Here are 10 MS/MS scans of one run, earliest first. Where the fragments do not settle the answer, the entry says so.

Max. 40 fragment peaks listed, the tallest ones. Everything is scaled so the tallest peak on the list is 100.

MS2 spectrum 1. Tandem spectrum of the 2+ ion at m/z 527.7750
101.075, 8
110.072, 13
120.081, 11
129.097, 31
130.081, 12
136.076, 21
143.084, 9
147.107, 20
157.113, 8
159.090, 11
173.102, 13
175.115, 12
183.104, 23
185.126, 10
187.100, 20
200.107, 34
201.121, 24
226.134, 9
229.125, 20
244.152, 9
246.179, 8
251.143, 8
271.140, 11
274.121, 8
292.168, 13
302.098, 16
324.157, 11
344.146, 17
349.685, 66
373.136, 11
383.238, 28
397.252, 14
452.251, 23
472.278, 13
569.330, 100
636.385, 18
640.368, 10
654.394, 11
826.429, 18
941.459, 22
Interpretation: IDDAAPPEKV (confident)
Peak assignments: y2 = 246.179, y4 = 472.278, y5 = 569.330, y6 = 640.368, y8 = 826.429, y9 = 941.459, b3 = 344.146, a2 = 201.121, int DDA = 302.098, int PPE = 324.157, int DDAA = 373.136, int PPEK = 452.251

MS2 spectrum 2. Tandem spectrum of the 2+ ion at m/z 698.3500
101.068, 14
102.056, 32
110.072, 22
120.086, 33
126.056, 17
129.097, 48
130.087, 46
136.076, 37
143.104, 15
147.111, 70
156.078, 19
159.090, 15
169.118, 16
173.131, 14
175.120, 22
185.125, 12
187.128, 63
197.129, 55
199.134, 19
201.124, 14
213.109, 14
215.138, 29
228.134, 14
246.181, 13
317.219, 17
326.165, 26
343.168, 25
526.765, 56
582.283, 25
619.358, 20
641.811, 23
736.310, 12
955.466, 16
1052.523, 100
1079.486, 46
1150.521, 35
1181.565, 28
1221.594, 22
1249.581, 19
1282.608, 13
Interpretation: LTEPADTITDAVK with a sodium ion in place of a proton (+21.982 Da) (unlocalised) (probable)
Peak assignments: y1 = 147.111, y2 = 246.181, y3 = 317.219, y9 = 955.466, y10 = 1052.523, y10(2+) = 526.765, y11 = 1181.565, y12 = 1282.608, y12(2+) = 641.811, b2 = 215.138, b10 = 1079.486, b11 = 1150.521, b12 = 1249.581, y1-NH3 = 130.087, y11-H2O(2+) = 582.283, b2-H2O = 197.129, a12 = 1221.594, Imm-E = 102.056

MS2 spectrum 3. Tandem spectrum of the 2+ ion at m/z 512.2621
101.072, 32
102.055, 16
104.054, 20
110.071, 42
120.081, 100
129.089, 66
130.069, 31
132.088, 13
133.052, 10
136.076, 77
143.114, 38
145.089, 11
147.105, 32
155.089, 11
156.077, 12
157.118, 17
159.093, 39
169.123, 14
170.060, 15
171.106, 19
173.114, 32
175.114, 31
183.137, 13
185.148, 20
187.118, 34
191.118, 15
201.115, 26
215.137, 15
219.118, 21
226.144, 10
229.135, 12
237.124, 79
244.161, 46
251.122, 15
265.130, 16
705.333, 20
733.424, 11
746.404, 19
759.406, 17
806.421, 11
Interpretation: no confident match

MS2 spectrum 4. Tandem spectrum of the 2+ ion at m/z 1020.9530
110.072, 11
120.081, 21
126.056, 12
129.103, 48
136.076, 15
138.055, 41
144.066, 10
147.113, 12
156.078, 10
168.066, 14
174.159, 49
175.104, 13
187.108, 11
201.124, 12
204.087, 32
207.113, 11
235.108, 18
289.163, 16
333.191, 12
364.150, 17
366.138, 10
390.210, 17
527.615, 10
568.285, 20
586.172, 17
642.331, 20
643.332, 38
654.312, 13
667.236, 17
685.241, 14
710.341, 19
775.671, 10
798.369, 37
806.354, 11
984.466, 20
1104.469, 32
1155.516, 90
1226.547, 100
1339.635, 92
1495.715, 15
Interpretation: SNDDNGVLAGNWSGTYTGGR (probable)
Peak assignments: y3 = 289.163, y4 = 390.210, y6 = 654.312, y8 = 798.369, y9 = 984.466, y11 = 1155.516, y12 = 1226.547, y13 = 1339.635, y15 = 1495.715, b6-NH3 = 586.172, b7-NH3 = 685.241, Imm-Y = 136.076

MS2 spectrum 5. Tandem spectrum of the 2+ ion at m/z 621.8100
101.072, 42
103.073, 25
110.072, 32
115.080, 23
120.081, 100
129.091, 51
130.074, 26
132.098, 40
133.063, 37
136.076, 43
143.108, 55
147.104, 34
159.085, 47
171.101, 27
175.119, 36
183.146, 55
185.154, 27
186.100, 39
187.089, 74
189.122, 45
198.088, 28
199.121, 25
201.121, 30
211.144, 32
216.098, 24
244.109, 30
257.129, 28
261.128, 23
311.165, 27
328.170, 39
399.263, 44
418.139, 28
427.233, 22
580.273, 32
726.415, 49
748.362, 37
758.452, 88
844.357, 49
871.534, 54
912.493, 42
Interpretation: AAGGAVC(cam)EQPLGL (likely)
Peak assignments: y2 = 189.122, y4 = 399.263, b4 = 257.129, b6 = 427.233, b9 = 844.357, Imm-Q = 101.072

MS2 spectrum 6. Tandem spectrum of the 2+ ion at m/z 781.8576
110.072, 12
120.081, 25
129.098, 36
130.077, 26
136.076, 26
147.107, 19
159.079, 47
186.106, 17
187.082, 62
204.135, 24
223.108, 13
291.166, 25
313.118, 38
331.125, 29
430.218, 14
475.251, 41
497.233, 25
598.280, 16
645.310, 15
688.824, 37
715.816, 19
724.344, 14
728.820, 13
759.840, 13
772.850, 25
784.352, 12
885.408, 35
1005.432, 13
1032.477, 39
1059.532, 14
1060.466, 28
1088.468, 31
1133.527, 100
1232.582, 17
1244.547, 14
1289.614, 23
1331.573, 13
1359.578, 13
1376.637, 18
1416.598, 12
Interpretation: none found

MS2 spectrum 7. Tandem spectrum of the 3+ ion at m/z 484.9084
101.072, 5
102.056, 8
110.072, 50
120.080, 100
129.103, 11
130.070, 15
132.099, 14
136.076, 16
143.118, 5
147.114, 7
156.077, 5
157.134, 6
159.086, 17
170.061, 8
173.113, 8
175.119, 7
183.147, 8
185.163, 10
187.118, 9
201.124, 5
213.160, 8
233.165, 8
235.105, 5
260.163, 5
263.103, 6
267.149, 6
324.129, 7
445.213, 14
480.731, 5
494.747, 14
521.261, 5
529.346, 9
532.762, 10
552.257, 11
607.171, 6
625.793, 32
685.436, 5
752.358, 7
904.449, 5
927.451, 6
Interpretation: FDVHDVTLHADAI (possible)
Peak assignments: b2 = 263.103, b8 = 927.451, b9(2+) = 532.762, b11(2+) = 625.793, a2 = 235.105, int VT = 201.124, int HAD = 324.129, Imm-H = 110.072, Imm-F = 120.080

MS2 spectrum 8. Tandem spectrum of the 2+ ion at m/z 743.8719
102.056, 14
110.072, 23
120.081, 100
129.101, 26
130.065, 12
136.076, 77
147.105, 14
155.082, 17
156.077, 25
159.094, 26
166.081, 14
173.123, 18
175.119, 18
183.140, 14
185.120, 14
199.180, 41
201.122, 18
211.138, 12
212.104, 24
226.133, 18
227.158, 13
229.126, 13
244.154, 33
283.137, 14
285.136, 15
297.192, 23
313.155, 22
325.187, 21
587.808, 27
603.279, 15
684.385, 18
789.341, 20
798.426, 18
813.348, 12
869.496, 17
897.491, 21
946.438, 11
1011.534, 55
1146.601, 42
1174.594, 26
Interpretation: ARQQTVGGVNYFF (possible)
Peak assignments: y2 = 313.155, b6 = 684.385, b8 = 798.426, b9 = 897.491, b10 = 1011.534, b11 = 1174.594, b11(2+) = 587.808, a9 = 869.496, a11 = 1146.601, Imm-F = 120.081, Imm-Y = 136.076

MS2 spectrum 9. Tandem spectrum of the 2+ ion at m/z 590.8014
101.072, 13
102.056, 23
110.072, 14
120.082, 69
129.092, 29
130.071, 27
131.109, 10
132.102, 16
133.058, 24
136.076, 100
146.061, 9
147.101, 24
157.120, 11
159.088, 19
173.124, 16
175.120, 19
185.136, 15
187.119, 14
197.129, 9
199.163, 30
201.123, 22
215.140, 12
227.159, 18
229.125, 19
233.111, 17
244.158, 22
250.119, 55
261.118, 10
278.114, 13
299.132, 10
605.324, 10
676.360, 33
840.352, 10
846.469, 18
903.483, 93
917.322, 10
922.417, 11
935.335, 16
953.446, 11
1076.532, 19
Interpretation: NYGGIALMWR (confident)
Peak assignments: y1 = 175.120, y4 = 605.324, y5 = 676.360, y7 = 846.469, y8 = 903.483, b2 = 278.114, a2 = 250.119, Imm-Y = 136.076

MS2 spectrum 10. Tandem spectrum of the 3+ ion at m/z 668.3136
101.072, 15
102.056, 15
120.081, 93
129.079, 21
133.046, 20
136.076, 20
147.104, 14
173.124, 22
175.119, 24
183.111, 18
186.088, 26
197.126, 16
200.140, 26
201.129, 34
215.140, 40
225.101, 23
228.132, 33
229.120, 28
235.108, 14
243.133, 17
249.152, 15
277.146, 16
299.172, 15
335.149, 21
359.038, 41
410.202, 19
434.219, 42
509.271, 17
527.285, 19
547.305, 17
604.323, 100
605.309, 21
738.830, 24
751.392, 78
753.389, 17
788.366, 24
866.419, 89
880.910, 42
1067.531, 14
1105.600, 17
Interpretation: ELGQVVEC(cam)SLDFGLVC(cam)R and a sodium ion in place of a proton (+21.982 Da), position not fixed by the fragments (probable)
Peak assignments: y1 = 175.119, y2 = 335.149, y3 = 434.219, y4 = 547.305, y5 = 604.323, y6 = 751.392, y7 = 866.419, y12(2+) = 738.830, y13(2+) = 788.366, y15(2+) = 880.910, b2 = 243.133, b5 = 527.285, b4-H2O = 410.202, b5-H2O = 509.271, a1 = 102.056, a2 = 215.140, int GQ = 186.088, int QV-CO = 200.140, int QV = 228.132, int LD = 229.120, int LGQ = 299.172, Imm-Q = 101.072, Imm-F = 120.081

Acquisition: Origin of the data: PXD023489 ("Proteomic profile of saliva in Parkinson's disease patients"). Source organism: Homo sapiens. Recorded for this sample: material: saliva. Digestion: trypsin. The spectra were recorded on Q Exactive.